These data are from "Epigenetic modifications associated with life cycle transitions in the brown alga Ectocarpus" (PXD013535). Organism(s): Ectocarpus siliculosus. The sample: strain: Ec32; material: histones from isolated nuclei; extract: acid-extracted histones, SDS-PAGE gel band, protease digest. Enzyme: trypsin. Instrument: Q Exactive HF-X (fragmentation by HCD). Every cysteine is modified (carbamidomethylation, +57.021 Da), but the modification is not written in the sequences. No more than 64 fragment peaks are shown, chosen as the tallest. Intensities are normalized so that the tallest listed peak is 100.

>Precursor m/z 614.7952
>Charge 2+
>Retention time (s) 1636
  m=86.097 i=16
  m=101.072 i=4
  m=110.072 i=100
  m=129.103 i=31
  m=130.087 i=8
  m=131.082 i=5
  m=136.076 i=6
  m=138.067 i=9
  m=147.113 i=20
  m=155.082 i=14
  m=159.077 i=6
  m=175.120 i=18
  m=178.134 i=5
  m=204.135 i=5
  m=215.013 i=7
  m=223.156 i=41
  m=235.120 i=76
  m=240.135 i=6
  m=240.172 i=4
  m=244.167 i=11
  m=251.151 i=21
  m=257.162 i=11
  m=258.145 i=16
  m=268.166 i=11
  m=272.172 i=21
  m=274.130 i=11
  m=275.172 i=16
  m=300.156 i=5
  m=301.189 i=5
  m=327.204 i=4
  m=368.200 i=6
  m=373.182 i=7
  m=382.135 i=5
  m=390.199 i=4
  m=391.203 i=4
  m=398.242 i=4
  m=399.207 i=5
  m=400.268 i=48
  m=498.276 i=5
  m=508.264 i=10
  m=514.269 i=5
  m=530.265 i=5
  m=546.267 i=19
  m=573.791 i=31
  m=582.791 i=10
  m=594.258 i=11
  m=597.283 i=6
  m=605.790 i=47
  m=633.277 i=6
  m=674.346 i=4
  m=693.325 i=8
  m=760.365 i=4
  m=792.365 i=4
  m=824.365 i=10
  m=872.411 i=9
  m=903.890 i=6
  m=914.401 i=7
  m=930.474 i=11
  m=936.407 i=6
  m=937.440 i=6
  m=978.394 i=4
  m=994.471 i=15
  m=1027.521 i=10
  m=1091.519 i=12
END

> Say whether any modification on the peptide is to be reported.
Yes, modified as follows: oxidation on M8.

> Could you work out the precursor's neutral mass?
The expression (m/z − 1.00728) × 2 evaluates to 1227.576 Da.

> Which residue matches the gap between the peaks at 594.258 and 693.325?
Measured gap 99.067 versus residue mass 99.068: a match to valine (V).

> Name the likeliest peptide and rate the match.
HPGIMVGM[Oxidation]DQK, probability 0.99

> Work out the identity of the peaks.
Imm-L/I: 86.097
Imm-Q: 101.072
Imm-H: 110.072
y(1)-H2O: 129.103
y(1)-NH3: 130.087
y(1): 147.113
int PG: 155.082
b(2): 235.120
y(2)-H2O: 257.162
y(2)-NH3: 258.145
int PGI: 268.166
b(3)-H2O: 274.130
y(2): 275.172
y(3): 390.199
int PGIM: 399.207
int PGIMV: 498.276
y(10)-CH4SO 2+: 514.269
y(10) 2+: 546.267
y(5): 594.258
precursor-H2O 2+: 605.790
b(7)-H2O: 674.346
y(6): 693.325
y(7)-CH4SO: 760.365
y(7): 824.365
y(9)-CH4SO: 930.474
b(9)-H2O: 936.407
y(9): 994.471
y(10)-CH4SO: 1027.521
y(10): 1091.519

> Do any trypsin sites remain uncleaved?
Missed sites: 0.

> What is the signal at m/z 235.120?
The peak at m/z 235.120 belongs to b(2), i.e. the first 2 residues (HP), charge 1+.

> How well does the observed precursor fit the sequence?
+1.5 ppm, based on a calculated m/z of 614.7943.